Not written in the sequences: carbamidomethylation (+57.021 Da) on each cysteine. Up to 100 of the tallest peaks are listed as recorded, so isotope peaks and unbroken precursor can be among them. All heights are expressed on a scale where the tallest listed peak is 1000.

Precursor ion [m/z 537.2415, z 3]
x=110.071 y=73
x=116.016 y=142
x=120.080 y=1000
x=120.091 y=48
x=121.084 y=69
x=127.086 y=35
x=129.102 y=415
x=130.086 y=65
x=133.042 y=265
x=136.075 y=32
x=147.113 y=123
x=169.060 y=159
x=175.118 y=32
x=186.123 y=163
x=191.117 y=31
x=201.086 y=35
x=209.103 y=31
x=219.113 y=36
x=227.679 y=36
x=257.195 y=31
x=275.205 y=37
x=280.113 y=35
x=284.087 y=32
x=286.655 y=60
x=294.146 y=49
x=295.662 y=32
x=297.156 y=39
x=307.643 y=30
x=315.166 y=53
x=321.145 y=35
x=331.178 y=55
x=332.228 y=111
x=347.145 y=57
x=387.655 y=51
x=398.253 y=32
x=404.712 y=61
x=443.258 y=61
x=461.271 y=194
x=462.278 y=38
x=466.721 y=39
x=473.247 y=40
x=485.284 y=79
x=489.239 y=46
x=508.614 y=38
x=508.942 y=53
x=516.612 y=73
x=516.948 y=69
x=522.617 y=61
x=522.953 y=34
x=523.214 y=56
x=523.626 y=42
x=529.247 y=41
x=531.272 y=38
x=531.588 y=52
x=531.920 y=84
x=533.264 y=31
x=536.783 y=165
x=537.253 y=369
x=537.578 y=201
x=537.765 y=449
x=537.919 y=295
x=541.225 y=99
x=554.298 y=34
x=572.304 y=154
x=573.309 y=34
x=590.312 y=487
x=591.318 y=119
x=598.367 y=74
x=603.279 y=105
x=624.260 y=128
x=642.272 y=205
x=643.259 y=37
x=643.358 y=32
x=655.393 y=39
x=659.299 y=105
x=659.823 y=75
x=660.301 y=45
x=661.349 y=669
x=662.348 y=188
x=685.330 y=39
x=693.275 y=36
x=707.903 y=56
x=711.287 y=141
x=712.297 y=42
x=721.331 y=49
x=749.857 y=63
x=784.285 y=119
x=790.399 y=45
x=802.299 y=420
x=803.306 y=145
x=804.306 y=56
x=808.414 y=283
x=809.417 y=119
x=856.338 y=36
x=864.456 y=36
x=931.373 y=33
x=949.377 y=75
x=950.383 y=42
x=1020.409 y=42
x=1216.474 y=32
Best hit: AD[-18.0106]DKETCFAEEGKK (prob. 0.90)
PTMs: dehydration on D2
Formula: C67H104N18O26S
Calculated mass: 1608.7090 Da
Intensity explained: 62%
Bond coverage: 11 of 13
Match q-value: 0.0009
Source protein: Albumin (ALB, P02768)
Position in protein: 585-598
Precursor neutral mass: 1608.703 Da
Explained peaks:
120.080 immonium F
121.084 immonium F M+1
129.102 y1-18
130.086 y1-17
133.042 immonium C(cam)
147.113 y1
169.060 b2
186.123 GK internal
191.117 FA-28 internal
201.086 AE internal
219.113 FA internal
257.195 y2-18
275.205 y2
284.087 b3
286.655 y5-18(2+)
295.662 y5(2+)
297.156 EGK-18 internal
315.166 EGK internal
331.178 y6(2+)
332.228 y3
404.712 y7(2+)
443.258 y4-18
461.271 y4
462.278 y4 M+1
523.214 b5-18
541.225 b5
572.304 y5-18
573.309 y5-18 M+1
590.312 y5
591.318 y5 M+1
624.260 b6-18
642.272 b6
661.349 y6
662.348 y6 M+1
721.331 y12(2+)
784.285 b7-18
790.399 y7-18
802.299 b7
803.306 b7 M+1
804.306 b7 M+2
808.414 y7
809.417 y7 M+1
949.377 b8
950.383 b8 M+1
1020.409 b9

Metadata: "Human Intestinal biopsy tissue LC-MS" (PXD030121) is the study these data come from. This one is from Homo sapiens. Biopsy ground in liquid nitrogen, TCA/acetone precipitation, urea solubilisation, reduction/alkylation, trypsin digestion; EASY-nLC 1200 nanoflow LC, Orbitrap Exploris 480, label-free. Recorded for this sample: material: colon biopsy tissue; clinical group: severe ulcerative colitis; treatment: none (no infliximab history). The protease used was trypsin. These are HCD spectra acquired on Orbitrap Exploris 480.